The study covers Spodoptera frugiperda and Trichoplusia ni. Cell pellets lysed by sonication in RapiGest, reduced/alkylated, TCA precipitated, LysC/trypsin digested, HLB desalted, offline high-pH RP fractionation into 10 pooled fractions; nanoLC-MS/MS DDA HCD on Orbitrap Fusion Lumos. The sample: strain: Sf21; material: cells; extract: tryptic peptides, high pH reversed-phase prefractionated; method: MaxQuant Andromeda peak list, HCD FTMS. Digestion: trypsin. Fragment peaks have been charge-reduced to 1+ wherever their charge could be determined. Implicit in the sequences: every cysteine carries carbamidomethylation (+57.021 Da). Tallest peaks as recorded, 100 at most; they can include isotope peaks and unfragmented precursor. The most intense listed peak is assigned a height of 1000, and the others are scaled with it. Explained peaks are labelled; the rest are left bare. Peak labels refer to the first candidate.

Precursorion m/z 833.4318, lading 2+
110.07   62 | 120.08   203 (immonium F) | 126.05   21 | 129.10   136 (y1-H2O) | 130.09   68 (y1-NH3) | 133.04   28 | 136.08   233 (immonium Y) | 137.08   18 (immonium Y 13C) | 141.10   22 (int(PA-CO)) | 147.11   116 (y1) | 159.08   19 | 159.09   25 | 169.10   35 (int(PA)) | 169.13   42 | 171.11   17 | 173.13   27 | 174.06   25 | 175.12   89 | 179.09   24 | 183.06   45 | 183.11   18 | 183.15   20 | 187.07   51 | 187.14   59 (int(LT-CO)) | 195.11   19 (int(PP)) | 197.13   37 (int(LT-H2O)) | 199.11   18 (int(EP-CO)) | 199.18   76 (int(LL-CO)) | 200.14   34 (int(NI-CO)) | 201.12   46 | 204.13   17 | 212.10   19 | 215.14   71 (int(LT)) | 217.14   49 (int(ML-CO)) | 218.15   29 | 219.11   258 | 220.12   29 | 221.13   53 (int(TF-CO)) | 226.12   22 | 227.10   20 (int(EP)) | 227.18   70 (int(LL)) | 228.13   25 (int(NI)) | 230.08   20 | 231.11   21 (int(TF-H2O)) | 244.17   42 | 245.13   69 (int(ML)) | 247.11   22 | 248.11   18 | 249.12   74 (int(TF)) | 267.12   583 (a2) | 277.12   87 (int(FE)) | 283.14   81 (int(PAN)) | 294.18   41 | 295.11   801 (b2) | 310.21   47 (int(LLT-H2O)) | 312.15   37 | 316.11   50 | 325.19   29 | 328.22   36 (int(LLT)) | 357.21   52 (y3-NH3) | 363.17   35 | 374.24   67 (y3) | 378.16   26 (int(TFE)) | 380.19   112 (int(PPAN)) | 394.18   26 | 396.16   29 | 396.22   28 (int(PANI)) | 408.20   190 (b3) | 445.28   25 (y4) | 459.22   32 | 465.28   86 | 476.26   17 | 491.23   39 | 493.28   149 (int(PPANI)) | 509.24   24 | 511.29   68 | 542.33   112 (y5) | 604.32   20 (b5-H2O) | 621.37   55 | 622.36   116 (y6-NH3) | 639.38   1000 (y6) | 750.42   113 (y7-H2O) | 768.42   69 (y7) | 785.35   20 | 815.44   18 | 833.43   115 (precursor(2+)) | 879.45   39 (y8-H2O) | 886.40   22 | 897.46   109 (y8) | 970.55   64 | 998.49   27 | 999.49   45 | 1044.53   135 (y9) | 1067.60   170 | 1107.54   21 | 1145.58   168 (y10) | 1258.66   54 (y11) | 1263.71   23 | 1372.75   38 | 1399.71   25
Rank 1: YMLLTFEEPPANIK
Posterior probability: 99%
PTMs: none
Molecular formula: C78H120N16O22S
Calculated monoisotopic mass: 1664.8484 Da
Precursor error: +0.4 ppm
Intensity explained: 74%
Bond coverage: 11 of 13
Observed mass: 1664.849 Da
Order taken from the database: Y1-M2, N12-I13